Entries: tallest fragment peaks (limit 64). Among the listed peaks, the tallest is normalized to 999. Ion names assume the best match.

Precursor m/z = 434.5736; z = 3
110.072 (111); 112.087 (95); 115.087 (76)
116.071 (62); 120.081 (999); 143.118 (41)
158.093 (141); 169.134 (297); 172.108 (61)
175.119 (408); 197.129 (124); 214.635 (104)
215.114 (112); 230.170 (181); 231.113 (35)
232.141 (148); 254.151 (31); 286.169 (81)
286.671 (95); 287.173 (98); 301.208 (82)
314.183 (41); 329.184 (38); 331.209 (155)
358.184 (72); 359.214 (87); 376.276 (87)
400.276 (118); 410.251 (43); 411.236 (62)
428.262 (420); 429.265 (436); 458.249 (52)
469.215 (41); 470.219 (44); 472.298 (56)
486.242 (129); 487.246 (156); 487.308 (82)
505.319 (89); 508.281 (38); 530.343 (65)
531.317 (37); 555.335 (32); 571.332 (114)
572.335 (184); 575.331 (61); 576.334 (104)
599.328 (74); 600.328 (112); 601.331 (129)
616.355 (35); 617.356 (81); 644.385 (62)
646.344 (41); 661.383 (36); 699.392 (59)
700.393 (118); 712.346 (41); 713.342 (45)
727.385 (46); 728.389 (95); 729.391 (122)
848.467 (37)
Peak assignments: 175.119 is y1 +R, 232.141 is y2 +G, 331.209 is y3 +V, 428.262 is y4 +P, 214.635 is y4^2, 575.331 is y5 +F, 358.184 is b3 +SNR, 215.114 is b4^2 +A, 486.242 is b5 +G, 599.328 is b6 +L, 727.385 is b7 +Q, 158.093 is y1-NH3, 314.183 is y3-NH3, 410.251 is y4-H2O, 411.236 is y4-NH3, 469.215 is b5-NH3, 458.249 is a5, 571.332 is a6, 699.392 is a7, 169.134 is internal-PV-CO, 197.129 is internal-PV, 254.151 is internal-PVG, 112.087 is imm. R-NH3, 120.081 is imm. F
Putative peptide: SNRAGLQFPVGR
Assignment confidence: high, 99%
Formula: C56H92N20O16 | Monoisotopic mass: 1300.7000 Da | Precursor error: -0.8 ppm | Share of listed intensity explained: 52% | Bond coverage: 9 of 11 | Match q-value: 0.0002 | Protein: Histone H2A (His2A, P84051) | Location: 18-29 | Order not fixed by the main ion series: S1-R3

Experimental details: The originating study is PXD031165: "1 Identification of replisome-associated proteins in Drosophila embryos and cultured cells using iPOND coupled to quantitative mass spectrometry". The sample derives from Drosophila melanogaster. Sample details: extract: iPOND streptavidin pull-down of EdU-labelled nascent chromatin; multiplexed conditions: EdU pulse and thymidine chase replicates. Digestion enzyme: trypsin. Peptide fragmentation: HCD.